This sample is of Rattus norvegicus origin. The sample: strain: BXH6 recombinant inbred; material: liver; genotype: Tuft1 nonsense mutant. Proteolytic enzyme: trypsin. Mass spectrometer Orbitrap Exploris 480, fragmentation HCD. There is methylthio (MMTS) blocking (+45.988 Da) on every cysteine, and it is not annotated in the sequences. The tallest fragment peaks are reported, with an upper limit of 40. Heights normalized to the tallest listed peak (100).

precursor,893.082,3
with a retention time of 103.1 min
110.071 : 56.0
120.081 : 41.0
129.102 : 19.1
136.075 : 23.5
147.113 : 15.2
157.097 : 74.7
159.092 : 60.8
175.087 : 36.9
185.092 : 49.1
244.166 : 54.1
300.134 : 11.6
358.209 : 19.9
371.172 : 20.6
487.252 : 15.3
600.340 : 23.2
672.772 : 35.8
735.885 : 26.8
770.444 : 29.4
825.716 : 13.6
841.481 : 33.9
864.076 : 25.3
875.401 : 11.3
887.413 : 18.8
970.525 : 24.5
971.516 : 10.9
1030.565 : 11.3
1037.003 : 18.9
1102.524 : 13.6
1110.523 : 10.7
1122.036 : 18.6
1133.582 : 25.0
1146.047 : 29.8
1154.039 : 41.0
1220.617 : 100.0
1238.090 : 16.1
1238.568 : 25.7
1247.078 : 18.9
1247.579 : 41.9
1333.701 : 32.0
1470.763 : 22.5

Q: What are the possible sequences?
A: SPWSM(+15.99)DENLMHISYEAGILENPK
Reliability: probable, 95%

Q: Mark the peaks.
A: immonium H 110.071; y1-18 129.102; immonium Y 136.075; y1 147.113; a2 157.097; immonium W 159.092; b2 185.092; y2 244.166; y3 358.209; b3 371.172; y4 487.252; y5 600.340; b11^2 672.772; y13^2 735.885; y7 770.444; y8 841.481; y22^3 864.076; prec-17^3 887.413; y9 970.525; y18^2 1037.003; y19^2 1110.523; y20-64^2 1122.036; y10 1133.582; y20^2 1154.039; y11 1220.617; y21-17^2 1238.568; y21^2 1247.078; y21^2 iso1 1247.579; y12 1333.701; y13 1470.763